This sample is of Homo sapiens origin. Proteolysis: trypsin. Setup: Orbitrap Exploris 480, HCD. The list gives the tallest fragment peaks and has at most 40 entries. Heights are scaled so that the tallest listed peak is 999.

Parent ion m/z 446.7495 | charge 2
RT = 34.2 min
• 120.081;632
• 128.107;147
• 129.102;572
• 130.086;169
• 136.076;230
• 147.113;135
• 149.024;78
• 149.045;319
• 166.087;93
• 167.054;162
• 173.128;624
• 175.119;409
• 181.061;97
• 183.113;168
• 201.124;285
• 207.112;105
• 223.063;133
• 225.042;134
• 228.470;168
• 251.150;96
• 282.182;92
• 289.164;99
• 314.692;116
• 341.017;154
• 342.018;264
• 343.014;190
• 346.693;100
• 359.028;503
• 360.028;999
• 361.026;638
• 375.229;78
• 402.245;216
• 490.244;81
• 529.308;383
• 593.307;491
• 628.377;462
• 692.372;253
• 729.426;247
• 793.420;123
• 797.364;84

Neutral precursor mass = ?
Evaluating 2 × (m/z − 1.00728) gives 891.484 Da.

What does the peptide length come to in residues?
8 residues long.

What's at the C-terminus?
Arginine, symbol R.

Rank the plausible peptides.
VTVM[Oxidation]ASLR
Reliability: near certain

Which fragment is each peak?
y1 175.119; y3 375.229; y5 593.307; y6 692.372; y6++ 346.693; y7 793.420; b2 201.124; y5-CH4SO 529.308; y6-CH4SO 628.377; y6-CH4SO++ 314.692; y7-CH4SO 729.426; b2-H2O 183.113; b3-H2O 282.182; a2 173.128

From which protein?
DNA-dependent protein kinase catalytic subunit (PRKDC, P78527), residues 3726 to 3733.

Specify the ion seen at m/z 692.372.
The ion observed at m/z 692.372 is y6. It represents the last 6 residues (VMASLR), charge 1+.

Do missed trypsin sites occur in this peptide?
The peptide contains none.

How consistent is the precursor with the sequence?
The mass error is -0.4 ppm, as the calculated m/z is 446.7497.